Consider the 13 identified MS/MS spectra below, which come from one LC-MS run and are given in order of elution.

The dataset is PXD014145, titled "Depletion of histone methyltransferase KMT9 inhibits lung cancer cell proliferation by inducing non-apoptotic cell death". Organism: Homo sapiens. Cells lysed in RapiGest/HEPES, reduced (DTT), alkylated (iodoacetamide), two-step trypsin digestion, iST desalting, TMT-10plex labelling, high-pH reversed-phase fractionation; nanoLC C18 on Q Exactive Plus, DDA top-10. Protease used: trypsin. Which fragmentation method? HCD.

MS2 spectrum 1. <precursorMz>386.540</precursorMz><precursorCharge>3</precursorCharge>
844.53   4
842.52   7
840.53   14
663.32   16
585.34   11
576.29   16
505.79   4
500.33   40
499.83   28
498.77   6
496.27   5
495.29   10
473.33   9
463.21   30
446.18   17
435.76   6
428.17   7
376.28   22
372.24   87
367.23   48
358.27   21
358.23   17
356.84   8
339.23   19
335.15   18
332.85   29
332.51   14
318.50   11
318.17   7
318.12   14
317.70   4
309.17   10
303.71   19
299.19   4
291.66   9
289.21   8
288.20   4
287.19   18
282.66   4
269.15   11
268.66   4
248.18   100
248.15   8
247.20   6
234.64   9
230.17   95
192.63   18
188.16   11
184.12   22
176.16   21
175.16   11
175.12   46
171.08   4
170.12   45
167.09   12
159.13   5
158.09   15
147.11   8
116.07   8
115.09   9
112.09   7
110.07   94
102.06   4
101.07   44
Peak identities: 175.12 (y1 +R), 335.15 (y2 +C[Carbamidomethyl]), 463.21 (y3 +Q), 576.29 (y4 +L), 663.32 (y5 +S), 367.23 (b1 +[TMT6plex]-H), 184.12 (b1^2+), 495.29 (b2 +Q), 248.15 (b2^2+), 291.66 (b3^2+ +S), 158.09 (y1-17), 318.12 (y2-17), 446.18 (y3-17), 282.66 (b3-18^2+), 339.23 (a1), 101.07 (Imm-Q), 110.07 (Imm-H), 112.09 (Imm-R-17), 230.17 (cleaved tag)
Likeliest peptide: [TMT6plex]-HQSLQC[Carbamidomethyl]R
ID confidence: almost certain
Lower-ranked matches: none close

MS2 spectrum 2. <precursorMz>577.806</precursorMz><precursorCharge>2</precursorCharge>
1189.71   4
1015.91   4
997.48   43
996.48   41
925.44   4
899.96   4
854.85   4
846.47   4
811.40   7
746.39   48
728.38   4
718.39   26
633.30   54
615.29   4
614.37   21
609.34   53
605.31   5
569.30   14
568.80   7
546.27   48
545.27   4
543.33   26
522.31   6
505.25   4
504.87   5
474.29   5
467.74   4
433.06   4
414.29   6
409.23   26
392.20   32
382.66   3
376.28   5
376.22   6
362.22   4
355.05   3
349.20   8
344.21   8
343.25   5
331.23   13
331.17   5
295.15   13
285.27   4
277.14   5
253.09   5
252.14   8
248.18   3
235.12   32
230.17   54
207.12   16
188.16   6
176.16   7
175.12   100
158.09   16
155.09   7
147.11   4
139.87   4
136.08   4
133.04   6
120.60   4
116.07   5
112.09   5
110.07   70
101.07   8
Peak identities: 175.12 (y1 +R), 409.23 (y3 +PH), 522.31 (y4 +L), 609.34 (y5 +S), 811.40 (y7 +SD), 344.21 (b1 +[TMT6plex]-N), 546.27 (b3 +SD), 633.30 (b4 +S), 746.39 (b5 +L), 158.09 (y1-17), 295.15 (y2-17), 392.20 (y3-17), 615.29 (b4-18), 728.38 (b5-18), 605.31 (a4), 718.39 (a5), 568.80 (precursor-18^2+), 569.30 (precursor-17^2+), 207.12 (internal-PH-28), 235.12 (internal-PH), 110.07 (Imm-H), 112.09 (Imm-R-17), 230.17 (cleaved tag)
Likeliest peptide: [TMT6plex]-NSDSLPHR
ID confidence: highly likely
Lower-ranked matches: none close

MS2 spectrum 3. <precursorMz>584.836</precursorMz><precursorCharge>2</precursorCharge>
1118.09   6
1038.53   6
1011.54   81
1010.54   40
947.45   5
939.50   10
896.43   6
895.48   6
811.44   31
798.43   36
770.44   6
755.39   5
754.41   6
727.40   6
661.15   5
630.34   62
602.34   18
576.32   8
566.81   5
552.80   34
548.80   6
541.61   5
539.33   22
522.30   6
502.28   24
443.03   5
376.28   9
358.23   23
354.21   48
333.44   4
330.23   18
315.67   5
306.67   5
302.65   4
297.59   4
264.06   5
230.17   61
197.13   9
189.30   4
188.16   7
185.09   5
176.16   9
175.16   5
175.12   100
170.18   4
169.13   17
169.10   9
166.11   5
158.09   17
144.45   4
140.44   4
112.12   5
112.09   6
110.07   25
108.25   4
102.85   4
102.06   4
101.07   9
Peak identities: 175.12 (y1 +R), 539.33 (y5), 811.44 (y8 +GSQ), 358.23 (b1 +[TMT6plex]-Q), 502.28 (b3 +GS), 630.34 (b4 +Q), 727.40 (b5 +P), 798.43 (b6 +A), 895.48 (b7 +P), 158.09 (y1-17), 354.21 (y3-17), 522.30 (y5-17), 330.23 (a1), 602.34 (a4), 770.44 (a6), 576.32 (precursor-17^2+), 169.10 (internal-PA), 169.13 (internal-PV-28), 197.13 (internal-PV), 101.07 (Imm-Q), 112.09 (Imm-R-17), 230.17 (cleaved tag)
Likeliest peptide: [TMT6plex]-QGSQPAPVR
ID confidence: almost certain
Lower-ranked matches: none close

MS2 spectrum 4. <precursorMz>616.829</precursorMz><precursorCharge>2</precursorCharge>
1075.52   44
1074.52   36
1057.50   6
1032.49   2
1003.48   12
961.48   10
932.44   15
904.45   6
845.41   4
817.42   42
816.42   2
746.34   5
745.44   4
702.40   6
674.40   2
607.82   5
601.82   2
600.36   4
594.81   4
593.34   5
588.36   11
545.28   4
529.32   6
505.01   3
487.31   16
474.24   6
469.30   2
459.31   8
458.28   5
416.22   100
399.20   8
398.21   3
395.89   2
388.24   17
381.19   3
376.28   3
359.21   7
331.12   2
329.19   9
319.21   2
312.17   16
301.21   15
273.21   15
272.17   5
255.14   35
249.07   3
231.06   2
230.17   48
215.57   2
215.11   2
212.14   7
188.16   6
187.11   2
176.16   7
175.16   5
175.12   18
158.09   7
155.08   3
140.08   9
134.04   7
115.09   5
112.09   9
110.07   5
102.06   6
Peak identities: 175.12 (y1 +R), 272.17 (y2 +P), 329.19 (y3 +G), 416.22 (y4 +S), 746.34 (y7 +TND), 845.41 (y8 +V), 932.44 (y9 +S), 301.21 (b1 +[TMT6plex]-A), 388.24 (b2 +S), 487.31 (b3 +V), 588.36 (b4 +T), 702.40 (b5 +N), 817.42 (b6 +D), 904.45 (b7 +S), 961.48 (b8 +G), 158.09 (y1-17), 255.14 (y2-17), 312.17 (y3-17), 398.21 (y4-18), 399.20 (y4-17), 469.30 (b3-18), 273.21 (a1), 459.31 (a3), 674.40 (a5), 607.82 (precursor-18^2+), 155.08 (internal-GP), 187.11 (internal-SV), 331.12 (internal-TND), 112.09 (Imm-R-17), 230.17 (cleaved tag)
Likeliest peptide: [TMT6plex]-ASVTNDSGPR
ID confidence: almost certain
Lower-ranked matches: none close

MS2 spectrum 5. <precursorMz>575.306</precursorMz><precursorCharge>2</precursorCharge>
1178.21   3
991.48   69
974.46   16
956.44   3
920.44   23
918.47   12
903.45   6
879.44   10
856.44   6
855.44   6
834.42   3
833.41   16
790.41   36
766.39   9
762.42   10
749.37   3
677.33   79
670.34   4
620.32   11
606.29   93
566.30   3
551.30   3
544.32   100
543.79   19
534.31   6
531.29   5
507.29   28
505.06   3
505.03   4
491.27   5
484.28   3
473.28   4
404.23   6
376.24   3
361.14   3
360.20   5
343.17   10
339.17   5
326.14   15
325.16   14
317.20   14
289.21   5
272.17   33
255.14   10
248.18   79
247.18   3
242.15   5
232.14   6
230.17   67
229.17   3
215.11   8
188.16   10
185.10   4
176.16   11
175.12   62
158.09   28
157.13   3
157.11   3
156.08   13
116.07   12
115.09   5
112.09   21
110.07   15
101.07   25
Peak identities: 175.12 (y1 +R), 232.14 (y2 +G), 360.20 (y3 +Q), 473.28 (y4 +L), 544.32 (y5 +A), 833.41 (y8 +SSD), 317.20 (b1 +[TMT6plex]-S), 404.23 (b2 +S), 491.27 (b3 +S), 606.29 (b4 +D), 677.33 (b5 +A), 790.41 (b6 +L), 918.47 (b7 +Q), 157.11 (y1-18), 158.09 (y1-17), 215.11 (y2-17), 343.17 (y3-17), 289.21 (a1), 376.24 (a2), 762.42 (a6), 566.30 (precursor-18^2+), 242.15 (internal-LQ), 361.14 (internal-SSDA), 101.07 (Imm-Q), 112.09 (Imm-R-17), 230.17 (cleaved tag)
Likeliest peptide: [TMT6plex]-SSSDALQGR
ID confidence: almost certain
Lower-ranked matches: none close

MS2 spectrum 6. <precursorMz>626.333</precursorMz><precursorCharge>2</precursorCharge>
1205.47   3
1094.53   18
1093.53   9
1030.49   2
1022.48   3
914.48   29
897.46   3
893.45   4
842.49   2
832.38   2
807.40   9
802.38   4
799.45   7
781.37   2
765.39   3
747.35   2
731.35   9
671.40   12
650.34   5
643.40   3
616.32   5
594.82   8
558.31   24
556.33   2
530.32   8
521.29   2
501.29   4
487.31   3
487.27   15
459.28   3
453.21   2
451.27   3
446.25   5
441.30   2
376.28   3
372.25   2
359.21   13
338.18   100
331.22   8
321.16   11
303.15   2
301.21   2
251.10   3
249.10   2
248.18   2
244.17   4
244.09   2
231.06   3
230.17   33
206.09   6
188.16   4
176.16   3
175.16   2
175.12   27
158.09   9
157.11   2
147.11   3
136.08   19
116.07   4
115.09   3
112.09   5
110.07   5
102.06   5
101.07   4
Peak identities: 175.12 (y1 +R), 338.18 (y2 +Y), 453.21 (y3 +D), 765.39 (y6 +ALQ), 893.45 (y7 +Q), 359.21 (b1 +[TMT6plex]-E), 487.27 (b2 +Q), 558.31 (b3 +A), 671.40 (b4 +L), 799.45 (b5 +Q), 914.48 (b6 +D), 157.11 (y1-18), 158.09 (y1-17), 321.16 (y2-17), 897.46 (b6-17), 331.22 (a1), 459.28 (a2), 530.32 (a3), 643.40 (a4), 244.09 (internal-QD), 101.07 (Imm-Q), 102.06 (Imm-E), 112.09 (Imm-R-17), 136.08 (Imm-Y), 230.17 (cleaved tag)
Likeliest peptide: [TMT6plex]-EQALQDYR
ID confidence: almost certain
Lower-ranked matches: none close

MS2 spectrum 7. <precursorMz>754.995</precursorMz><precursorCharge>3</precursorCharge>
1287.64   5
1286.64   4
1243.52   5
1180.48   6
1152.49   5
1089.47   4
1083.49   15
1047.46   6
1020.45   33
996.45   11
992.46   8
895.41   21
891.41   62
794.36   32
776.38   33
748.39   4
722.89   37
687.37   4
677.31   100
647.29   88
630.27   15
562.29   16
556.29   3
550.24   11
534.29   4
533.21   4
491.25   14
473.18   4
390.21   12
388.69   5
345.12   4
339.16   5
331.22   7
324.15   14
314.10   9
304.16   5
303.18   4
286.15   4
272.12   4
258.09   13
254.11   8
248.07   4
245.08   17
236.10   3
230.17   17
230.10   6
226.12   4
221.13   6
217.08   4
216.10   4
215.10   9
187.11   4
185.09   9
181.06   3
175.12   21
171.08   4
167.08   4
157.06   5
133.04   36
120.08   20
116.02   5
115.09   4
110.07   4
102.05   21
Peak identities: 175.12 (y1 +R), 303.18 (y2 +Q), 390.21 (y3 +S), 550.24 (y4 +C[Carbamidomethyl]), 647.29 (y5 +P), 324.15 (y5^2+), 794.36 (y6 +F), 895.41 (y7 +T), 996.45 (y8 +T), 1083.49 (y9 +S), 1243.52 (y10 +C[Carbamidomethyl]), 331.22 (b1 +[TMT6plex]-T), 491.25 (b2 +C[Carbamidomethyl]), 562.29 (b3 +A), 677.31 (b4 +D), 776.38 (b5 +V), 891.41 (b6 +D), 1020.45 (b7 +E), 1180.48 (b8 +C[Carbamidomethyl]), 286.15 (y2-17), 533.21 (y4-17), 630.27 (y5-17), 534.29 (a3), 748.39 (a5), 992.46 (a7), 1152.49 (a8), 187.11 (internal-DV-28), 215.10 (internal-DV), 216.10 (internal-SQ), 217.08 (internal-DE-28), 230.10 (internal-PC[Carbamidomethyl]-28), 245.08 (internal-DE), 248.07 (internal-C[Carbamidomethyl]S), 258.09 (internal-PC[Carbamidomethyl]), 345.12 (internal-PC[Carbamidomethyl]S), 473.18 (internal-PC[Carbamidomethyl]SQ), 102.05 (Imm-E), 120.08 (Imm-F), 133.04 (Imm-C(cam)), 230.17 (cleaved tag)
Likeliest peptide: [TMT6plex]-TC[Carbamidomethyl]ADVDEC[Carbamidomethyl]STTFPC[Carbamidomethyl]SQR
ID confidence: almost certain
Lower-ranked matches: none close

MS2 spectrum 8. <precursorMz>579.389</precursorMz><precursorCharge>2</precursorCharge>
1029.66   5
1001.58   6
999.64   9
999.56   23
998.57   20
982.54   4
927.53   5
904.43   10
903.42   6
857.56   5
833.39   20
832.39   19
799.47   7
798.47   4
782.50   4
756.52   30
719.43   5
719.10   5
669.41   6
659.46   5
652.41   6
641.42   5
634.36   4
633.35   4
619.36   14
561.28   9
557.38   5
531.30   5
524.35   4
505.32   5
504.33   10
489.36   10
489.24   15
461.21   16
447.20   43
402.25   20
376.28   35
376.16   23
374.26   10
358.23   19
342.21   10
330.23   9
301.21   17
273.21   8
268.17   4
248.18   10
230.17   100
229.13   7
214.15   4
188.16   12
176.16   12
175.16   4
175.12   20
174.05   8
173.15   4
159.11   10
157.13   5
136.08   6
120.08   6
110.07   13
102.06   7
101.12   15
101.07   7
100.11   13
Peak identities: 376.28 (y1 +K[TMT6plex]), 489.36 (y2 +L), 659.46 (y4 +GL), 330.23 (y4^2+), 756.52 (y5 +P), 857.56 (y6 +T), 301.21 (b1 +[TMT6plex]-A), 402.25 (b2 +T), 669.41 (b5 +PGL), 782.50 (b6 +L), 273.21 (a1), 374.26 (a2), 641.42 (a5), 268.17 (internal-PGL), 230.17 (cleaved tag)
Likeliest peptide: [TMT6plex]-ATPGLLK[TMT6plex]
ID confidence: almost certain
Lower-ranked matches: none close

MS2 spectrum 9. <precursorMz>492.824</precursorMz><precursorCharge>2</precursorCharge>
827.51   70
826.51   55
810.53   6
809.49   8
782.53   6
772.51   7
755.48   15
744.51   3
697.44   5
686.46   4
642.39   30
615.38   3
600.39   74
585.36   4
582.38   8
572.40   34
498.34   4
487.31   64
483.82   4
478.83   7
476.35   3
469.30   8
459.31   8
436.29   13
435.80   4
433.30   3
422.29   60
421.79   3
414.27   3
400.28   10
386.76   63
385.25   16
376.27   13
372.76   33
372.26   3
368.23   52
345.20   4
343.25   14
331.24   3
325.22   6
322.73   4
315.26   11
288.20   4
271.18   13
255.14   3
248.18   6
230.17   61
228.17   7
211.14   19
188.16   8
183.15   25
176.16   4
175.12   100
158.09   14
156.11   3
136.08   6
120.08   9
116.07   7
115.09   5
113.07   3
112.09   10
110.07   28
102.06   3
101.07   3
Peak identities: 175.12 (y1 +R), 288.20 (y2 +L), 385.25 (y3 +P), 498.34 (y4 +I), 585.36 (y5 +S), 642.39 (y6 +G), 343.25 (b1 +[TMT6plex]-L), 400.28 (b2 +G), 487.31 (b3 +S), 600.39 (b4 +I), 697.44 (b5 +P), 810.53 (b6 +L), 158.09 (y1-17), 271.18 (y2-17), 368.23 (y3-17), 469.30 (b3-18), 582.38 (b4-18), 315.26 (a1), 459.31 (a3), 572.40 (a4), 782.53 (a6), 483.82 (precursor-18^2+), 183.15 (internal-IP-28), 211.14 (internal-IP), 112.09 (Imm-R-17), 230.17 (cleaved tag)
Likeliest peptide: [TMT6plex]-LGSIPLR
ID confidence: almost certain
Lower-ranked matches: none close

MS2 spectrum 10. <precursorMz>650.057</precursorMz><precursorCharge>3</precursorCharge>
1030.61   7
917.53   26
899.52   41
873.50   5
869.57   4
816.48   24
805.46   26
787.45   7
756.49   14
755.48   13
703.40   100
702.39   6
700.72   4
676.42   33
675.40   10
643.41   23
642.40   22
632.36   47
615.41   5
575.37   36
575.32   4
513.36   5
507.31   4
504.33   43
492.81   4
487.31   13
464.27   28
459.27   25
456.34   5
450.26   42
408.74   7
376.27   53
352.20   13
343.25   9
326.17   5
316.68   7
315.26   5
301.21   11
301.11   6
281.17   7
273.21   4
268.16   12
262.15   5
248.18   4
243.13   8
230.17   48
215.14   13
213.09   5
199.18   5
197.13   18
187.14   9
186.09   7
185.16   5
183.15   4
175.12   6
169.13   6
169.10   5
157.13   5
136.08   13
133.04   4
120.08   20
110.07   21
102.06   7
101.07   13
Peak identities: 376.27 (y1 +K[TMT6plex]), 504.33 (y2 +Q), 575.37 (y3 +A), 676.42 (y4 +T), 805.46 (y5 +E), 301.21 (b1 +[TMT6plex]-A), 464.27 (b2 +Y), 632.36 (b4 +PA), 703.40 (b5 +A), 816.48 (b6 +I), 917.53 (b7 +T), 1030.61 (b8 +I), 487.31 (y2-17), 787.45 (y5-18), 899.52 (b7-18), 273.21 (a1), 675.40 (a5), 169.10 (internal-PA), 187.14 (internal-IT-28), 197.13 (internal-IT-18), 215.14 (internal-IT), 243.13 (internal-LE), 101.07 (Imm-Q), 102.06 (Imm-E), 136.08 (Imm-Y), 230.17 (cleaved tag)
Likeliest peptide: [TMT6plex]-AYPAAITILETAQK[TMT6plex]
ID confidence: almost certain
Lower-ranked matches: none close

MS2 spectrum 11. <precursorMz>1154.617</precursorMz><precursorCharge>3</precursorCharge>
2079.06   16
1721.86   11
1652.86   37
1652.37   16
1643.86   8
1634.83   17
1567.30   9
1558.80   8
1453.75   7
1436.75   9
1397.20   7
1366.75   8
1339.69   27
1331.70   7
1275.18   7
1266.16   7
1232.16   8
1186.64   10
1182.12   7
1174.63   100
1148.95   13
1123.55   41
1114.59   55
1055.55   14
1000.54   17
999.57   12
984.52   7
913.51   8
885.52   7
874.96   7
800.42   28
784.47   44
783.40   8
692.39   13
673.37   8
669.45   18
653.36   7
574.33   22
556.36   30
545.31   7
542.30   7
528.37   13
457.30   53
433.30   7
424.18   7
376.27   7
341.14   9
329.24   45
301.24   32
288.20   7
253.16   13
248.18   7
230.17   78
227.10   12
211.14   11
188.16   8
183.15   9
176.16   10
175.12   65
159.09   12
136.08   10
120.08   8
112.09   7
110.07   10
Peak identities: 175.12 (y1 +R), 288.20 (y2 +I), 574.33 (y5 +NTA), 800.42 (y7 +PE), 913.51 (y8 +L), 1000.54 (y9 +S), 1186.64 (y11 +SV), 1634.83 (y15), 1721.86 (y16 +S), 2079.06 (y19 +PLF), 1174.63 (y21^2+ +LR), 1339.69 (y24^2+ +TND), 1397.20 (y25^2+ +D), 1453.75 (y26^2+ +L), 1567.30 (y28^2+ +QV), 329.24 (b1 +[TMT6plex]-V), 457.30 (b2 +Q), 556.36 (b3 +V), 669.45 (b4 +L), 784.47 (b5 +D), 885.52 (b6 +T), 999.57 (b7 +N), 1114.59 (b8 +D), 692.39 (b10^2+ +LR), 1182.12 (b19^2+), 1275.18 (b21^2+ +VS), 783.40 (y7-17), 1558.80 (y28-17^2+), 1366.75 (b10-17), 1266.16 (b21-18^2+), 301.24 (a1), 528.37 (a3), 1148.95 (precursor-17^3+), 183.15 (internal-PL-28), 211.14 (internal-PL), 227.10 (internal-PE), 341.14 (internal-PEN), 112.09 (Imm-R-17), 120.08 (Imm-F), 136.08 (Imm-Y), 230.17 (cleaved tag)
Likeliest peptide: [TMT6plex]-VQVLDTNDLRPLFSPTSYSVSLPENTAIR
ID confidence: almost certain
Lower-ranked matches: none close

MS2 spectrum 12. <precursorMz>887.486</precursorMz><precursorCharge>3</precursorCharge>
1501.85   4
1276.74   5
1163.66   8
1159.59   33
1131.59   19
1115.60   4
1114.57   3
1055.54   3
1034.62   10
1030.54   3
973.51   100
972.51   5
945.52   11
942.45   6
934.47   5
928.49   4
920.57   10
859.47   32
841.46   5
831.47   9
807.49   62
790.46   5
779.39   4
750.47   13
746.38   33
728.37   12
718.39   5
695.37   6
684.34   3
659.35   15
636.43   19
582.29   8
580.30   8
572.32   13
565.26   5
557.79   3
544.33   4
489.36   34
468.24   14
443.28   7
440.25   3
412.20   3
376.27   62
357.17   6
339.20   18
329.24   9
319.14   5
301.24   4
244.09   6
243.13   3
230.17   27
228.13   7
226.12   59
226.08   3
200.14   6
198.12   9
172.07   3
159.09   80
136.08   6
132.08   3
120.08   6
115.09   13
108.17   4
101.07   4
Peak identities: 376.27 (y1 +K[TMT6plex]), 489.36 (y2 +I), 636.43 (y3 +F), 750.47 (y4 +N), 807.49 (y5 +G), 920.57 (y6 +I), 1034.62 (y7 +N), 1163.66 (y8 +E), 1276.74 (y9 +L), 1501.85 (y11 +PQ), 329.24 (b1 +[TMT6plex]-V), 443.28 (b2 +N), 572.32 (b3 +E), 659.35 (b4 +S), 746.38 (b5 +S), 859.47 (b6 +L), 973.51 (b7 +N), 1159.59 (b8 +W), 790.46 (y5-17), 728.37 (b5-18), 841.46 (b6-18), 301.24 (a1), 544.33 (a3), 718.39 (a5), 831.47 (a6), 945.52 (a7), 1131.59 (a8), 172.07 (internal-GN), 198.12 (internal-PQ-28), 200.14 (internal-LN-28), 226.08 (internal-NE-18), 226.12 (internal-PQ), 228.13 (internal-LN), 243.13 (internal-LE), 244.09 (internal-NE), 319.14 (internal-GNF), 339.20 (internal-PQL), 357.17 (internal-LEN), 412.20 (internal-WPQ), 468.24 (internal-PQLE), 582.29 (internal-PQLEN), 695.37 (internal-PQLENI), 101.07 (Imm-Q), 120.08 (Imm-F), 159.09 (Imm-W), 230.17 (cleaved tag)
Likeliest peptide: [TMT6plex]-VNESSLNWPQLENIGNFIK[TMT6plex]
ID confidence: almost certain
Lower-ranked matches: none close

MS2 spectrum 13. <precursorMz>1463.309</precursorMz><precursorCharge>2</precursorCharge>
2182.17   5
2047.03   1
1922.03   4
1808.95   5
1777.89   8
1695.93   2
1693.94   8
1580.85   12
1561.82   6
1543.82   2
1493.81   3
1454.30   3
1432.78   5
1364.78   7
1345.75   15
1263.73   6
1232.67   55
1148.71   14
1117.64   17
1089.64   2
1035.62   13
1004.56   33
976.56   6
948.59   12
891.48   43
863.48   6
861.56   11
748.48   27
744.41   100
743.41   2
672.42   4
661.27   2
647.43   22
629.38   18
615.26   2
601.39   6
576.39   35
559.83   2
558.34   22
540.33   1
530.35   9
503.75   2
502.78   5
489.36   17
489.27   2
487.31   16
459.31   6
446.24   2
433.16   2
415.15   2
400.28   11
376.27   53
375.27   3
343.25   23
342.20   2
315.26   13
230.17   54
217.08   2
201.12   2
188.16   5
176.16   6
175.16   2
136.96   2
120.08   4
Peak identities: 376.27 (y1 +K[TMT6plex]), 489.36 (y2 +I), 576.39 (y3 +S), 647.43 (y4 +A), 748.48 (y5 +T), 861.56 (y6 +L), 948.59 (y7 +S), 1035.62 (y8 +S), 1148.71 (y9 +L), 1263.73 (y10 +D), 1364.78 (y11 +T), 1493.81 (y12 +E), 1580.85 (y13 +S), 1693.94 (y14 +I), 1808.95 (y15 +D), 343.25 (b1 +[TMT6plex]-L), 400.28 (b2 +G), 487.31 (b3 +S), 558.34 (b4 +A), 629.38 (b5 +A), 744.41 (b6 +D), 891.48 (b7 +F), 1004.56 (b8 +L), 1117.64 (b9 +L), 1232.67 (b10 +D), 1345.75 (b11 +I), 1432.78 (b12 +S), 1561.82 (b13 +E), 1777.89 (b15 +TD), 540.33 (b4-18), 1543.82 (b13-18), 2047.03 (b18-18), 315.26 (a1), 459.31 (a3), 530.35 (a4), 601.39 (a5), 863.48 (a7), 976.56 (a8), 1089.64 (a9), 1454.30 (precursor-18^2+), 201.12 (internal-IS), 217.08 (internal-SE), 342.20 (internal-LLD), 433.16 (internal-SETD), 489.27 (internal-DFLL), 120.08 (Imm-F), 230.17 (cleaved tag)
Likeliest peptide: [TMT6plex]-LGSAADFLLDISETDLSSLTASIK[TMT6plex]
ID confidence: almost certain
Lower-ranked matches: none close